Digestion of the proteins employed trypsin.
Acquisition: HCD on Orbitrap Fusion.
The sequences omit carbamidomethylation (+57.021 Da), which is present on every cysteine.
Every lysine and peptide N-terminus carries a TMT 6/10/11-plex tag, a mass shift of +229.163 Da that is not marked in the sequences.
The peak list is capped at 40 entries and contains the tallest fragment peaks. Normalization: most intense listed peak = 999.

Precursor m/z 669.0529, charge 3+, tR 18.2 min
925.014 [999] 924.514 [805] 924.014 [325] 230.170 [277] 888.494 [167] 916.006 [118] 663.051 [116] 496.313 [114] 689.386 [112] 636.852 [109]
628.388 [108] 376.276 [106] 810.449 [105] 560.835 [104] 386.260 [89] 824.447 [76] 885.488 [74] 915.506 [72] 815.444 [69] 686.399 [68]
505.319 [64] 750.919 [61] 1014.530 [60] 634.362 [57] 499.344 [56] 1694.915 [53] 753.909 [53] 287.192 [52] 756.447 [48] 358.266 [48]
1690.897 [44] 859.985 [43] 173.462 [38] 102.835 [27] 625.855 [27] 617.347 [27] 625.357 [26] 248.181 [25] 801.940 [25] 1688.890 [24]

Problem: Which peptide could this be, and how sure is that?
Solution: GVLEQEEKEEK
Reliability: 99%

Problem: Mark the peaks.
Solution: intact tag at 230.170, b1 at 287.192, a2 at 358.266, y1 at 376.276, b2 at 386.260, y4(2+) at 496.313, b3 at 499.344, y2 at 505.319, y5(2+) at 560.835, y6(2+) at 625.357, y6(2+) iso1 at 625.855, b4 at 628.388, y3 at 634.362, p-H2O(3+) at 663.051, b8(2+) at 686.399, y7(2+) at 689.386, b9(2+) at 750.919, y8(2+) at 753.909, b5 at 756.447, y9-NH3(2+) at 801.940, y9(2+) at 810.449, b10(2+) at 815.444, y10(2+) at 859.985, b6 at 885.488, b7 at 1014.530

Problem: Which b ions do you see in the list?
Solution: b1, b2, b3, b4, b5, b6, b7, b8, b9 and b10.

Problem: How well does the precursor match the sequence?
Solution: The theoretical value, m/z 669.0522, yields a relative error of +1.0 ppm.